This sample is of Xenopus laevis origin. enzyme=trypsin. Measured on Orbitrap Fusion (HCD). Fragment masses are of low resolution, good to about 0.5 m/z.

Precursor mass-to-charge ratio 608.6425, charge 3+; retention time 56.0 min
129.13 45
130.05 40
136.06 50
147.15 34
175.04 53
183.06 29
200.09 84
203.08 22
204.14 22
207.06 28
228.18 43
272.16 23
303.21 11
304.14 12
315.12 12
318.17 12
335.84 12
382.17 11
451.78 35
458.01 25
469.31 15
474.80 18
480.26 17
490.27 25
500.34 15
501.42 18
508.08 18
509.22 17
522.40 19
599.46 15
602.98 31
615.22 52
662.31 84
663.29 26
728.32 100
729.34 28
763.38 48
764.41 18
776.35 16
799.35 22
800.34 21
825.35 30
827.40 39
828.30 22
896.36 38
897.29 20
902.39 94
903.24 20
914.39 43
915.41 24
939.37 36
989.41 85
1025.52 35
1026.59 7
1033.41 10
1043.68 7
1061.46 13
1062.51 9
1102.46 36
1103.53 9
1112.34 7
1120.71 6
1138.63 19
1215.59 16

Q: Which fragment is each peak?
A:
- y1, 147.15
- y2, 204.14
- y3, 303.21
- y7, 662.31
- y8, 763.38
- y8++, 382.17
- b5, 615.22
- b6, 728.32
- b7, 827.40
- b8, 914.39
- b8++, 458.01
- b9, 1061.46
- y1-H2O, 129.13
- y10-H2O++, 490.27
- b8-H2O, 896.36
- b9-H2O, 1043.68
- b9-H2O++, 522.40
- a7, 799.35
- b4 or y5-H2O, 500.34
- precursor-H2O+++, 602.98
- y7 13C, 663.29
- b6 13C, 729.34
- y8 13C, 764.41
- b7 13C, 828.30
- b8-H2O 13C, 897.29
- b8 13C, 915.41
- b9 13C, 1062.51

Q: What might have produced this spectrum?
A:
* DERVDLVSFTGSTNVGK 99%